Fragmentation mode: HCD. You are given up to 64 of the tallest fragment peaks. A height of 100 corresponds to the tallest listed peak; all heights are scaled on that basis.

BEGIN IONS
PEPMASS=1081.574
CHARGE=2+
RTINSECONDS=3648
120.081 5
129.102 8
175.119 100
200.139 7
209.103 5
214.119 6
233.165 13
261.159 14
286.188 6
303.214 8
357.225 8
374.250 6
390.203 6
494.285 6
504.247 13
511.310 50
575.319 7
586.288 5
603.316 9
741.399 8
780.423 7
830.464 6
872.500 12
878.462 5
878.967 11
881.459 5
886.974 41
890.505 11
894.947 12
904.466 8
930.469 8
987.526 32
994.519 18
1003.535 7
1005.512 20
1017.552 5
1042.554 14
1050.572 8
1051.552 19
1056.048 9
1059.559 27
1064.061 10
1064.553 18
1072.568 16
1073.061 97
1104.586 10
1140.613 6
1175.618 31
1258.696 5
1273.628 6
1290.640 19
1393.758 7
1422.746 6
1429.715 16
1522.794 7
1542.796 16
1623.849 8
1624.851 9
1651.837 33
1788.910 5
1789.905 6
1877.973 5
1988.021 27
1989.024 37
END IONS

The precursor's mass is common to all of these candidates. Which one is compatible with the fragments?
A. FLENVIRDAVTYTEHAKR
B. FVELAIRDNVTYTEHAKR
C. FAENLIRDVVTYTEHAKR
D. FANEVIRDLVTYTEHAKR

A fits best. b and y ion matches: 25 for A, 16 for B, 16 for C and 17 for D.

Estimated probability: 99%
What each peak is:
120.08 → immonium F
175.12 → y1+
200.14 → internal-AK
209.10 → internal-HA
214.12 → internal-NV
233.17 → a2+
261.16 → b2+
286.19 → y2-NH3+
303.21 → y2+
357.23 → y3-NH3+
374.25 → y3+
390.20 → b3+
494.29 → y4-NH3+
504.25 → b4+
511.31 → y4+
575.32 → a5+
586.29 → b5-NH3+
603.32 → b5+
741.40 → y6+
780.42 → y13++
872.50 → b7+
878.46 → y15-NH3++
878.97 → y15-NH3++ 13C
886.97 → y15++
894.95 → b15++
904.47 → y7+
930.47 → b16++
987.53 → b8+
994.52 → b17++
1005.51 → y8+
1072.57 → p-H2O++
1073.06 → p-NH3++
1104.59 → y9+
1140.61 → b10-NH3+
1175.62 → y10+
1273.63 → y11-NH3+
1290.64 → y11+
1429.72 → y12-NH3+
1522.79 → b13+
1542.80 → y13-NH3+
1623.85 → a14+
1624.85 → a14+ 13C
1651.84 → b14+
1788.91 → b15+
1789.91 → b15+ 13C
1988.02 → b17+
1989.02 → b17+ 13C